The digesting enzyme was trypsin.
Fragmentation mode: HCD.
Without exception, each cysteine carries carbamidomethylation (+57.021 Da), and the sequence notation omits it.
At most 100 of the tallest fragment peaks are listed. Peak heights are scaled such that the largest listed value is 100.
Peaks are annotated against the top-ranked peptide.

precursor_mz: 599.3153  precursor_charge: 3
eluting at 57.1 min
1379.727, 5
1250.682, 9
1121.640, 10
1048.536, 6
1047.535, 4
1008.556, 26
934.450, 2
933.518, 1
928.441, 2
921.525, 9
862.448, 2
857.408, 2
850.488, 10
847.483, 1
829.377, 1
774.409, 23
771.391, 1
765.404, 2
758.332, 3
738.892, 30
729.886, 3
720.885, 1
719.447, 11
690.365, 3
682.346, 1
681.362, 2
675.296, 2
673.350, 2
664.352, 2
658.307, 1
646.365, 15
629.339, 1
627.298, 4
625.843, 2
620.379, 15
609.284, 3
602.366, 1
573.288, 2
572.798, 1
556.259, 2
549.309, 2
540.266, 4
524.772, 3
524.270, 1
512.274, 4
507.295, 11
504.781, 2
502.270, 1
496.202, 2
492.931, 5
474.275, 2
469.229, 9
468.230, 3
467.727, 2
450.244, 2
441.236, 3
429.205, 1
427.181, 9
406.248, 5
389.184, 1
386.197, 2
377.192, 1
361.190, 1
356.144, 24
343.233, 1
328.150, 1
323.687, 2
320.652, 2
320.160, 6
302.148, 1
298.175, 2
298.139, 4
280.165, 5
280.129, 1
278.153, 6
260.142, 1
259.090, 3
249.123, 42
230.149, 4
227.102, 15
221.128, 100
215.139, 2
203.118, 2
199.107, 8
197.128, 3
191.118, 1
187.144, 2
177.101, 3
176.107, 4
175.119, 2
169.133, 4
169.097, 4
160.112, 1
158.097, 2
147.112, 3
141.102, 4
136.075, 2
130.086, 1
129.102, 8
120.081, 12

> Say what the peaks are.
y1 +K (147.11) | y2 +M (278.15) | y3 +K (406.25) | y4 +T (507.30) | y5 +L (620.38) | y6 +V (719.45) | y7 +M (850.49) | y8 +A (921.53) | y9 +S (1008.56) | y9^2+ (504.78) | y10 +I (1121.64) | y11 +E (1250.68) | y11^2+ (625.84) | y12 +E (1379.73) | y12^2+ (690.37) | y13^2+ +P (738.89) | y13^3+ (492.93) | y14^2+ +A (774.41) | b2 +TF (249.12) | b3 +A (320.16) | b6 +PEE (675.30) | y1-H2O (129.10) | y1-NH3 (130.09) | y2-H2O (260.14) | y5-H2O (602.37) | y12-H2O^2+ (681.36) | y13-H2O^2+ (729.89) | y14-H2O^2+ (765.40) | b3-H2O (302.15) | b8-H2O (857.41) | b9-H2O (928.44) | a2 (221.13) | int AP-CO (141.10) | int AP (169.10) | int LT-CO (187.14) | int LT-H2O (197.13) | int PE-CO (199.11) | int LT (215.14) | int PE (227.10) | int TK (230.15) | int EE (259.09) | int APE-H2O (280.13) | int APE (298.14) | int LTK (343.23) | int PEE (356.14) | int TKM (361.19) | int SAMV (389.18) | int APEE (427.18) | int PEEI (469.23) | int LTKM (474.28) | int PEEIS (556.26) | int PEEISA (627.30) | imm(F) (120.08)

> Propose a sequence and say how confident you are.
#1 TFAPEEISAMVLTKMK	very strong